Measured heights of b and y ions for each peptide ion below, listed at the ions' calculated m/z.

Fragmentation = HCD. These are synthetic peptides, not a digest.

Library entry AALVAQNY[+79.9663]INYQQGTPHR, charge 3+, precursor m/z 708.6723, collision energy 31
256.166[10000] b3+
409.231[7998] y3+
567.300[6401] y5+
695.358[6401] y6+
1100.523[5400] y9+
823.417[3701] y7+
885.391[3401] y14++
175.119[2700] y1+
355.234[2400] b4+
986.480[2400] y8+
143.081[1801] b2+
785.844[1600] y12++
934.926[1600] y15++
1213.607[1500] y10+
510.278[1100] y4+
911.402[1000] b8+
426.271[600] b5+
728.822[500] y11++
312.178[400] y2+
1138.529[400] b10+
1456.637[400] y11+
554.330[300] b6+

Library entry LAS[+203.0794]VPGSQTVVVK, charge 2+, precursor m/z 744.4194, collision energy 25
914.531[10000] y9+
457.769[2500] y9++
185.128[700] b2+
507.303[400] y10++
1013.599[400] y10+
246.181[200] y2+
345.250[200] y3+
817.478[200] y8+
147.113[100] y1+
760.456[100] y7+

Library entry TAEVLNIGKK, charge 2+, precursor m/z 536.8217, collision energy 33
900.551[10000] y8+
173.092[8511] b2+
672.440[8403] y6+
771.509[6704] y7+
147.113[6172] y1+
302.135[5000] b3+
559.356[3723] y5+
332.229[2766] y3+
486.298[2128] y9++
971.588[2128] y9+
445.313[1702] y4+
275.208[1064] y2+
401.203[1064] b4+
450.779[851] y8++
926.531[745] b9+

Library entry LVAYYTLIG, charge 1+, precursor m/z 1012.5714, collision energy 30
284.197[10000] b3+
213.160[5298] b2+
447.260[4900] b4+
711.371[3401] b6+
824.455[1600] b7+
189.123[1400] y2+
610.324[1300] b5+

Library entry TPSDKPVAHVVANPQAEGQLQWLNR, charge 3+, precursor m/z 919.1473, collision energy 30
720.373[10000] y12++
516.777[9263] b10++
1439.739[8970] y12+
1014.548[8384] y8+
467.243[7646] b9++
658.852[7646] b13++
1214.628[7207] y10+
566.311[5737] b11++
601.830[5586] b12++
1143.591[5146] y9+
1316.696[5146] b13+
716.384[4854] y5+
588.325[4558] y4+
829.468[3235] y6+
199.108[2354] b2+
402.246[2206] y3+
529.262[2059] b5+
933.479[2059] b9+
1032.547[2059] b10+
289.162[1912] y2+
771.407[1912] b15++
1553.782[1912] y13+
401.167[1765] b4+
707.378[1765] b14++
1202.653[1617] b12+
1342.686[1617] y11+
796.420[1471] b8+
806.926[1471] b16++
957.526[1471] y7+
1624.819[1471] y14+
175.119[1323] y1+
777.395[1177] y13++
1131.616[1177] b11+
871.447[1030] b17++
963.987[1030] b19++
1020.529[883] b20++
507.778[588] y8++
725.383[441] b7+
1084.558[441] b21++
1114.090[441] y20++
286.140[294] b3+

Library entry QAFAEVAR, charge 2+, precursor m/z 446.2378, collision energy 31
692.373[10000] y6+
545.304[8701] y5+
474.267[6699] y4+
345.224[4099] y3+
763.410[1801] y7+
246.156[1600] y2+
175.119[1500] y1+
200.103[1100] b2+
346.690[600] y6++
347.171[400] b3+
273.156[100] y5++

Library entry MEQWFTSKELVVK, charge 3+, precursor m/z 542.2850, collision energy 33
747.404[10000] y12++
147.113[9424] y1+
903.551[9229] y8+
1050.619[8462] y9+
618.853[7690] y10++
261.090[7500] b2+
246.181[7114] y2+
682.882[6729] y11++
525.813[5962] y9++
802.503[5000] y7+
452.279[4424] y8++
587.376[2693] y5+
1236.699[2693] y10+
389.149[2307] b3+
458.334[2307] y4+
715.471[2115] y6+
345.250[1538] y3+
401.755[961] y7++
722.297[385] b5+